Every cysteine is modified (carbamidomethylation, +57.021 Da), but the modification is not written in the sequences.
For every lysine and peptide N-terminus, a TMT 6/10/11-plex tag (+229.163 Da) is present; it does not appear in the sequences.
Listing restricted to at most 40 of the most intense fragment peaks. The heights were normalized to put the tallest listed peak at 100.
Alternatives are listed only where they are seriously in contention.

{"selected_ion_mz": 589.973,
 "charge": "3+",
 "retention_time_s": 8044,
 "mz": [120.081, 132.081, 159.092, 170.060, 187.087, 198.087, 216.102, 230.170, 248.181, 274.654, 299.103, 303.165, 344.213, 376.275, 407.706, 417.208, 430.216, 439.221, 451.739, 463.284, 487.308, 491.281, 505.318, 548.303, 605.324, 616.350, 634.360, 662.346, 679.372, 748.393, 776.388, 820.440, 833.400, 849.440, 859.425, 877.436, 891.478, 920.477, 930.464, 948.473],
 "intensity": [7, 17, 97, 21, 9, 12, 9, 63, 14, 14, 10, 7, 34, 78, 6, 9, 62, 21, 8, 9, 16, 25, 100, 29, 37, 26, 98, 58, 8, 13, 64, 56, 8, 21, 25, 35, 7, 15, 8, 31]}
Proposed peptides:
- NFGGGNTAWEEK, probability 99%
Modified residues: only the fixed ones | Formula: C73[13C]8H120N18[15N]2O24 | Backbone bonds with an ion: 11 of 11 | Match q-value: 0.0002 | Protein match: Protein disulfide isomerase CRELD2 (CRELD2, Q6UXH1) | Residues: 52-63 | Taxon: Homo sapiens | Measured neutral mass: 1766.897 Da | Order taken from the database: none
Marked peaks:
376.275 y1
505.318 y2
634.360 y3
820.440 y4
891.478 y5
344.213 b1
491.281 b2
548.303 b3
605.324 b4
662.346 b5
776.388 b6
877.436 b7
948.473 b8
487.308 y2-H2O
616.350 y3-H2O
859.425 b7-H2O
930.464 b8-H2O
463.284 a2
748.393 a6
849.440 a7
920.477 a8
120.081 imm F
159.092 imm W
230.170 tag ion

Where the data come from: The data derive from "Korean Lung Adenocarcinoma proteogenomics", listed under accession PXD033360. Origin (species): Homo sapiens. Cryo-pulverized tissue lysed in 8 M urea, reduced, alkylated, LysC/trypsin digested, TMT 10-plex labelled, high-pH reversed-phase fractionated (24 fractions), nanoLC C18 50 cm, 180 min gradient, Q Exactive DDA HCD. Conditions of this sample: material: lung tissue; clinical group: never-smoker lung adenocarcinoma without EGFR or ALK alteration; extract: tryptic peptides, high-pH reversed-phase fraction, global proteome; fraction: 16. Digestion enzyme: trypsin. Fragmentation: HCD; instrument: Q Exactive.